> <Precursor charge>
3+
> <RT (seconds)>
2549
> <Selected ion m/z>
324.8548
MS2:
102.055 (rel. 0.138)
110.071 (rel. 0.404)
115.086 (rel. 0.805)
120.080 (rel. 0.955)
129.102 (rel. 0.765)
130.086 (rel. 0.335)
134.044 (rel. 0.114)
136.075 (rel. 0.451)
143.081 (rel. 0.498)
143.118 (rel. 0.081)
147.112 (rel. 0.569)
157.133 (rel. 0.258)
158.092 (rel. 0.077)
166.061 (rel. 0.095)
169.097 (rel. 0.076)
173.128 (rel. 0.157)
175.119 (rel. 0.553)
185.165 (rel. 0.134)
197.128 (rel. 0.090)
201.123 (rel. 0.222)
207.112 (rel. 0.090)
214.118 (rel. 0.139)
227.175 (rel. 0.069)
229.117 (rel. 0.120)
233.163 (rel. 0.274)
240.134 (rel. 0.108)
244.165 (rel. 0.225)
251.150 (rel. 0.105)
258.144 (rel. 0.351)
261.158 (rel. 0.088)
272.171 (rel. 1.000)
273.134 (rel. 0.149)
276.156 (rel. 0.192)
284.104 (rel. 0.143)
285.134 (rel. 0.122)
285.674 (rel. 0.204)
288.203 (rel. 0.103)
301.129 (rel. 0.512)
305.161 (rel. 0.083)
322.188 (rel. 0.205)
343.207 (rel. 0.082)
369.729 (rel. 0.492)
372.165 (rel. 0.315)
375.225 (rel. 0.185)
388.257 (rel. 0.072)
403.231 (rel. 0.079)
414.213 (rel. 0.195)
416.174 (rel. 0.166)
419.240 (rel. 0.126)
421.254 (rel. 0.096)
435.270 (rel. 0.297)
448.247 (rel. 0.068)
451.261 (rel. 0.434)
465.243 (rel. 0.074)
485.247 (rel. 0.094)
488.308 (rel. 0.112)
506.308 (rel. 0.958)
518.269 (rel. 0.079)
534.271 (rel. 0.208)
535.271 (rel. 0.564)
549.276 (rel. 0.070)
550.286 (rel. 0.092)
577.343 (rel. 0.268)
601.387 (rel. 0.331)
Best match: AYHLLVEK - 99%
Formula: C46H73N11O12; Precursor error: -1.5 ppm; Matched intensity: 33%; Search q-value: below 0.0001; Measured neutral mass: 971.543 Da
Identified fragments: y1-H2O (129.102), y1 (147.112), y6++ (369.729), Imm-Y (136.075), y7++ (451.261), Imm-H (110.071), y2-H2O (258.144), y1-NH3 (130.086), y5 (601.387), b3 (372.165), YHL internal (414.213), y2 (276.156), y3 (375.225), Imm-E (102.055), y4 (488.308), b4 (485.247), a2 (207.112)

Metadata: Species of origin: Cricetulus griseus. Sample details: strain: CHO-K1 (monoclonal antibody producing); material: cells; medium: SFM-II; treatment: 37 °C (no shift). The proteins underwent trypsin digestion. Run on Orbitrap Eclipse, fragmented with HCD.